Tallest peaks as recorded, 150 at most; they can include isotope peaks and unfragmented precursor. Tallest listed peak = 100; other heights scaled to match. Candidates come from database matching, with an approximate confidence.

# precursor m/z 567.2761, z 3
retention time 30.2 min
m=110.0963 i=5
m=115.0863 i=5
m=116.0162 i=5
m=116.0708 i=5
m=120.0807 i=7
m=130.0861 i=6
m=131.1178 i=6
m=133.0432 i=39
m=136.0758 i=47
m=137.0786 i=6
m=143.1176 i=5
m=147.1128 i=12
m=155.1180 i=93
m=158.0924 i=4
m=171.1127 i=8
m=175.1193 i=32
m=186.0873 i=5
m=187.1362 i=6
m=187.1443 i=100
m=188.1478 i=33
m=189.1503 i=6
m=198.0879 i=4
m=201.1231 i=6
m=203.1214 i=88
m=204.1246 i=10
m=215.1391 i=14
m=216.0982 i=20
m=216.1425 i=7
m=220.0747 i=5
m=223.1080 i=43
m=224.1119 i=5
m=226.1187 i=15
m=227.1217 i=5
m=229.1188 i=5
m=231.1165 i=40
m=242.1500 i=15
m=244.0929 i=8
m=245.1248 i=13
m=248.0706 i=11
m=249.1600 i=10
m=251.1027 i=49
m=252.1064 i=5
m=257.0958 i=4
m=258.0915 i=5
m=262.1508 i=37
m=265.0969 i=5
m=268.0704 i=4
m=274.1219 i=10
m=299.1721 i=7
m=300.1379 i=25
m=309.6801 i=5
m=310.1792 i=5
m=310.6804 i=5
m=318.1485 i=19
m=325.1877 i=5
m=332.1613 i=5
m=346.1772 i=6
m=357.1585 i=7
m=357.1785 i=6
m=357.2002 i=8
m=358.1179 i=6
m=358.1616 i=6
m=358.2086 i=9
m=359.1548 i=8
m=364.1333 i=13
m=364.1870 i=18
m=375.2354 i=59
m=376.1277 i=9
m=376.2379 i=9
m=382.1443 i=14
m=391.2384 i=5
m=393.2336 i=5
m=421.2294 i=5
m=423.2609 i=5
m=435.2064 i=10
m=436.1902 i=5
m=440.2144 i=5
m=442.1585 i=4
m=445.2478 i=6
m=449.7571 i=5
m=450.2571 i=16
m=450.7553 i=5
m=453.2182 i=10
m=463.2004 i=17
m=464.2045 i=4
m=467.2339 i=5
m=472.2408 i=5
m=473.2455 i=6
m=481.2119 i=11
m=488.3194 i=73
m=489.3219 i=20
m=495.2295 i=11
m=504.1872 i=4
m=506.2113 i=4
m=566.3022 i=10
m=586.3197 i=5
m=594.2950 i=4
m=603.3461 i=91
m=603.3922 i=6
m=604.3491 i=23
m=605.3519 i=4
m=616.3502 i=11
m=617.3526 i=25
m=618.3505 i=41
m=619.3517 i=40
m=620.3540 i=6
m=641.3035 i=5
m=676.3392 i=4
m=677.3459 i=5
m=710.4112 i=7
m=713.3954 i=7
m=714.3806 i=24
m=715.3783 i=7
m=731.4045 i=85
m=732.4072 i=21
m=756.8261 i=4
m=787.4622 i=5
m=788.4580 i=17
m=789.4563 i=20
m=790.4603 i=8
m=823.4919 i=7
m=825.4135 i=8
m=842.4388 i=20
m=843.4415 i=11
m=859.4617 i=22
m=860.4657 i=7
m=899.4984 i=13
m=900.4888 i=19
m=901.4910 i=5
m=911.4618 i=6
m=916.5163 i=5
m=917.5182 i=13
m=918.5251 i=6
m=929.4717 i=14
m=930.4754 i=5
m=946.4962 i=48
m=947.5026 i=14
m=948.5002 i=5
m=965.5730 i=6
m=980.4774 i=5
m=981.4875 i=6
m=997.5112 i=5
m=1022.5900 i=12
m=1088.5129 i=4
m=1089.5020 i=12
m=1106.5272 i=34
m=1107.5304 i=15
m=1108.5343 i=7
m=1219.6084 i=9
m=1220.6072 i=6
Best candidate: VMSYIC[Carbamidomethyl]SQQDILSR
Confidence in the match: secure
Not ruled out: none found
PTMs: carbamidomethylation on C6
Mass error: -0.3 ppm
Share of listed intensity explained: 61%
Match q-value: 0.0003
Order not shown by the fragments: V1-M2
Explained peaks: 133.0432: C(cam) immonium | 136.0758: Y immonium | 137.0786: Y immonium iso1 | 158.0924: y_1-NH3 | 175.1193: y_1 | 198.0879: int. SQ-H2O | 201.1231: int. LS | 203.1214: a_2 | 204.1246: a_2 iso1 | 216.0982: int. SQ | 220.0747: int. C[Carbamidomethyl]S-CO | 223.1080: int. SY-CO | 224.1119: int. SY-CO iso1 | 229.1188: int. DI | 231.1165: b_2 | 244.0929: int. QD | 245.1248: y_2-NH3 | 248.0706: int. C[Carbamidomethyl]S | 251.1027: int. SY | 252.1064: int. SY iso1 | 262.1508: y_2 | 274.1219: int. IC[Carbamidomethyl] | 300.1379: b_3-H2O | 318.1485: b_3 | 346.1772: int. SYI-H2O | 357.1785: int. QDI | 357.2002: y_6-H2O++ | 358.1179: int. C[Carbamidomethyl]SQ-H2O | 358.2086: y_3-NH3 | 364.1333: int. MSY-H2O | 364.1870: int. SYI | 375.2354: y_3 | 376.1277: int. C[Carbamidomethyl]SQ | 376.2379: y_3 iso1 | 382.1443: int. MSY | 421.2294: y_7-H2O++ | 453.2182: a_4 | 463.2004: b_4-H2O | 464.2045: b_4-H2O iso1 | 481.2119: b_4 | 488.3194: y_4 | 489.3219: y_4 iso1 | 495.2295: int. MSYI | 504.1872: int. C[Carbamidomethyl]SQQ | 566.3022: a_5 | 586.3197: y_5-NH3 | 594.2950: b_5 | 603.3461: y_5 | 604.3491: y_5 iso1 | 605.3519: y_5 iso2 | 713.3954: y_6-H2O | 714.3806: y_6-NH3 | 715.3783: y_6-NH3 iso1 | 731.4045: y_6 | 732.4072: y_6 iso1 | 842.4388: y_7-NH3 | 843.4415: y_7-NH3 iso1 | 859.4617: y_7 | 860.4657: y_7 iso1 | 929.4717: y_8-NH3 | 930.4754: y_8-NH3 iso1 | 946.4962: y_8 | 947.5026: y_8 iso1 | 948.5002: y_8 iso2 | 1088.5129: y_9-H2O | 1089.5020: y_9-NH3 | 1106.5272: y_9 | 1107.5304: y_9 iso1 | 1108.5343: y_9 iso2 | 1219.6084: y_10 | 1220.6072: y_10 iso1

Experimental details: The digesting enzyme was trypsin. Measured on Q Exactive.